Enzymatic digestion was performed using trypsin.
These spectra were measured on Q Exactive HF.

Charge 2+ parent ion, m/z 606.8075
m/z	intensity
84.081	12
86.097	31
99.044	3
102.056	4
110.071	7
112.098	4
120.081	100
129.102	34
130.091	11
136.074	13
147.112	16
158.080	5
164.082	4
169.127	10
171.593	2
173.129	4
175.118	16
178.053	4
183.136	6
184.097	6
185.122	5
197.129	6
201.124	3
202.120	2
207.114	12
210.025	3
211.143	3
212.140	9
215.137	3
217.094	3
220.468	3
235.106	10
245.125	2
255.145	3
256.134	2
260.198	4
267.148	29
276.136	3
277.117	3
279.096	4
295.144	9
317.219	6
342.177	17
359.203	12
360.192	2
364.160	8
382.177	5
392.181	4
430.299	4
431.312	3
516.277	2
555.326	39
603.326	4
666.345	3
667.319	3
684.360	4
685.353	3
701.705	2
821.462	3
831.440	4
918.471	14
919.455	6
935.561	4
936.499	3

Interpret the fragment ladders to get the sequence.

Precursor: m/z 606.8075; charge: 2+; neutral mass: 1211.600 Da.

y ladder, read from the C-terminal end, beginning with water plus a proton (19.018):
y1 175.118: +156.100 = R
y3 359.203: +184.085 = a gap that could be P + S
y5 555.326: +196.123 = a gap that could be P + V
y6 684.360: +129.034 = E
y7 831.440: +147.080 = F
y8 918.471: +87.031 = S
Delta (MH+ - last y): 294.14 = perhaps F + F

b series, read from the N-terminus, beginning at a proton (1.007):
b2 295.144: +294.137 = perhaps F + F
b3 382.177: +87.033 = S

That gives [294.137 Da]SFE[196.123 Da][184.085 Da]R; these steps do not settle the rest.

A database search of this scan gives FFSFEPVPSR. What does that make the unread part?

294.137 Da is FF, whose residues add up to 294.137.
196.123 Da is PV, whose residues add up to 196.121.
184.085 Da is PS, whose residues add up to 184.085.
Peptide mass: 1211.598 Da (calculated).

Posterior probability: 0.99
Labelled peaks:
120.08 → imm(F)
555.33 → y5
267.15 → a2
342.18 → y3-NH3
175.12 → y1
918.47 → y8
359.20 → y3
207.11 → int FS-CO
235.11 → int FS
295.14 → b2
364.16 → b3-H2O
197.13 → int PV
382.18 → b3
684.36 → y6
831.44 → y7
102.06 → imm(E)
277.12 → int FE
666.35 → y6-H2O
245.13 → y2-NH3